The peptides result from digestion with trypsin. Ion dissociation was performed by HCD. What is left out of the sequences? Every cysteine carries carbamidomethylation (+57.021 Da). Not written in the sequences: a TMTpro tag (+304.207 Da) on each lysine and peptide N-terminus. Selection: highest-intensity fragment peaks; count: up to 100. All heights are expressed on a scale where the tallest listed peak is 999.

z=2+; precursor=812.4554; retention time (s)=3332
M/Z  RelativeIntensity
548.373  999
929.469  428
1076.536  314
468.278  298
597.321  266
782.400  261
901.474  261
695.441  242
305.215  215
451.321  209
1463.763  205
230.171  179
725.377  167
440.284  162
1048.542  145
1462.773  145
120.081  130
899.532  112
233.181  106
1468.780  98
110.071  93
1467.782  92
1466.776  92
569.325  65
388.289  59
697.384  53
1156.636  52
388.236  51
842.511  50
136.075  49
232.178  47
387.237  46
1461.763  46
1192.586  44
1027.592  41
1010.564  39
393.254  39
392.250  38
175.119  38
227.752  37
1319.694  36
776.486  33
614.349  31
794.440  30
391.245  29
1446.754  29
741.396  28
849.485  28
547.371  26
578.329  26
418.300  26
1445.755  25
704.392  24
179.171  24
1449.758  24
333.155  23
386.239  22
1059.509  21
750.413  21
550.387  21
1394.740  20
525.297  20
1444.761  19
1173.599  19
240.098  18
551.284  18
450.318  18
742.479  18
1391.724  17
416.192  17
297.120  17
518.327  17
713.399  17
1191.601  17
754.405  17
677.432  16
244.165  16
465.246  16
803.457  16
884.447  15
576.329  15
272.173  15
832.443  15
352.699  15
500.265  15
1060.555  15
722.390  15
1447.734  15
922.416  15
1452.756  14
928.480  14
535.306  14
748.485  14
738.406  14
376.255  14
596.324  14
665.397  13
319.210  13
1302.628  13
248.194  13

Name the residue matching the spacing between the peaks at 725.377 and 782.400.
A residue mass of 57.021, that of glycine (G), matches the observed gap of 57.023.

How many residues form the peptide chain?
The peptide has 8 residues.

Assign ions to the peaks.
m/z 451.321: y1
m/z 548.373: y2
m/z 695.441: y3
m/z 842.511: y4
m/z 899.532: y5
m/z 1027.592: y6
m/z 1156.636: y7
m/z 468.278: b1
m/z 597.321: b2
m/z 725.377: b3
m/z 782.400: b4
m/z 929.469: b5
m/z 1076.536: b6
m/z 1173.599: b7
m/z 677.432: y3-H2O
m/z 1010.564: y6-NH3
m/z 1059.509: b6-NH3
m/z 440.284: a1
m/z 569.325: a2
m/z 697.384: a3
m/z 754.405: a4
m/z 901.474: a5
m/z 1048.542: a6
m/z 803.457: parent-H2O²⁺
m/z 333.155: QGF internal
m/z 120.081: Imm-F
m/z 136.075: Imm-Y
m/z 305.215: cleaved tag

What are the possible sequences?
YEQGFFPK
Conf.: 0.99
Could also be: none close

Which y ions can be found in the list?
y1, y2, y3, y4, y5, y6 and y7.